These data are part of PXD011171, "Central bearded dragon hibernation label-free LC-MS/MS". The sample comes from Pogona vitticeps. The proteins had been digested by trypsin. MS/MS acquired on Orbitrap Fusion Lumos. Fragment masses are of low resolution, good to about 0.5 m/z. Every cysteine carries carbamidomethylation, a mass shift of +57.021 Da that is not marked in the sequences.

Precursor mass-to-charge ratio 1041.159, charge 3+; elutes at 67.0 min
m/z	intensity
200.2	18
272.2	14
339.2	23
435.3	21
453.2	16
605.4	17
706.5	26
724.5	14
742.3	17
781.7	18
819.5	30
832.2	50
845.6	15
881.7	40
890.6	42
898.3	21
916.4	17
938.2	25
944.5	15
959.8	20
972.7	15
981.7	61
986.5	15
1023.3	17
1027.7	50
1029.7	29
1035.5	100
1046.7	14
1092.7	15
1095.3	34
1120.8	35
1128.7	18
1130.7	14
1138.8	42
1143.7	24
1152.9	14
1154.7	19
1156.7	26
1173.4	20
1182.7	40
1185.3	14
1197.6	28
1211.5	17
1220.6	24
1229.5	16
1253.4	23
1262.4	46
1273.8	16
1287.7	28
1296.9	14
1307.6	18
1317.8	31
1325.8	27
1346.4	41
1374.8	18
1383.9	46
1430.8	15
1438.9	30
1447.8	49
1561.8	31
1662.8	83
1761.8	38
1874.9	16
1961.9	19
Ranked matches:
1. QVQDQCSSNLSLVTNCMEHALTAVYPR (prob. 0.99)
PTMs: only the fixed ones
Formula: C129H209N39O45S3
Intensity explained: 65%
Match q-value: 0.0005
Protein match: Retinol dehydrogenase 16-like (LOC110074425, A0A6J0SV08)
Taxon: Pogona vitticeps
Order not fixed by the main ion series: Q1-Q3, D4-Q5, C6-S7, N9-L10, N15-C16, A23-V24, P26-R27
Annotated peaks:
  200.2 a2
  272.2 y2
  339.2 b3-NH3
  435.3 y3
  453.2 b4-H2O
  605.4 y5
  706.5 y6
  724.5 y12^2 or y19-H2O^3
  742.3 b6-NH3
  781.7 y13^2
  819.5 y7
  832.2 y14^2
  881.7 y15^2
  890.6 y8
  916.4 b8-NH3
  938.2 y16^2
  972.7 y17-H2O^2
  981.7 y17^2
  1027.7 y9
  1035.5 precursor-H2O^3
  1095.3 y19^2
  1138.8 y20^2
  1156.7 y10
  1229.5 b11-H2O
  1262.4 y22^2
  1287.7 y11
  1374.8 y24-H2O^2
  1383.9 y24^2
  1438.9 y25-H2O^2
  1447.8 y12 or y25^2
  1561.8 y13
  1662.8 y14
  1761.8 y15
  1874.9 y16
  1961.9 y17